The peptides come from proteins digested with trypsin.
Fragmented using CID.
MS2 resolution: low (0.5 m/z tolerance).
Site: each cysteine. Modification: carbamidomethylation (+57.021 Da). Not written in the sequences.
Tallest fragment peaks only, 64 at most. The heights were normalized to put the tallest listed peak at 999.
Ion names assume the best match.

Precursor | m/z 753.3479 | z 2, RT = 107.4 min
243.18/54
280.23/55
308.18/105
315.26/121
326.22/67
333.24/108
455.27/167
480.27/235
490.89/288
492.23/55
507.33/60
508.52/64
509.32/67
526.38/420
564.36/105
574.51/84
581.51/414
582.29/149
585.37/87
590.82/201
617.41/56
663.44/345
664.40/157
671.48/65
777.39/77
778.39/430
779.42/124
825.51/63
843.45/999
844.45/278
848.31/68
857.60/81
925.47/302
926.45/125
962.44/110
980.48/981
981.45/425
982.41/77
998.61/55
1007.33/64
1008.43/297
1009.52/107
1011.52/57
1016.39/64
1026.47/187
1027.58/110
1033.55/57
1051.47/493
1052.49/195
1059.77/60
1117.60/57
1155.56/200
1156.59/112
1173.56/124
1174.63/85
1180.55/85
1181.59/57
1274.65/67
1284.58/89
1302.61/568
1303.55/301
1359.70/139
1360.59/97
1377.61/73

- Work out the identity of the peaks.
  b3-H2O = 308.18 | y3-H2O = 315.26 | b3 = 326.22 | y3 = 333.24 | b4 = 455.27 | y4 = 480.27 | y8(2+) = 490.89 | b5-NH3 = 509.32 | b5 or y9(2+) = 526.38 | y5-NH3 = 564.36 | y5 = 581.51 | y10(2+) = 590.82 | b6 = 663.44 | b6 13C = 664.40 | b7 = 778.39 | b7 13C = 779.42 | y7-H2O = 825.51 | y7 = 843.45 | y7 13C = 844.45 | b8 = 925.47 | b8 13C = 926.45 | y8-H2O = 962.44 | y8 = 980.48 | y8 13C = 981.45 | a9 = 998.61 | b9-H2O = 1008.43 | b9 = 1026.47 | b9 13C = 1027.58 | y9-H2O = 1033.55 | y9 = 1051.47 | y9 13C = 1052.49 | b10-H2O = 1155.56 | b10 = 1173.56 | b10 13C = 1174.63 | y10 = 1180.55 | y10 13C = 1181.59 | a11 = 1274.65 | b11-H2O = 1284.58 | b11 = 1302.61 | b11 13C = 1303.55 | b12 = 1359.70 | b12 13C = 1360.59 | y12-NH3 = 1377.61

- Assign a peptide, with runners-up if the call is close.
  [-17.0265]-QTIEAHDFTFEGK, very high, 99%

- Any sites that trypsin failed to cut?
  There are none.

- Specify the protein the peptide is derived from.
  diguanylate cyclase (B9G79_14755, A0A1Z3NB86, Bdellovibrio bacteriovorus), residues 252 to 264.

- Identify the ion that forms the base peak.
  m/z 843.45 corresponds to y7, i.e. the last 7 residues (DFTFEGK), charge 1+.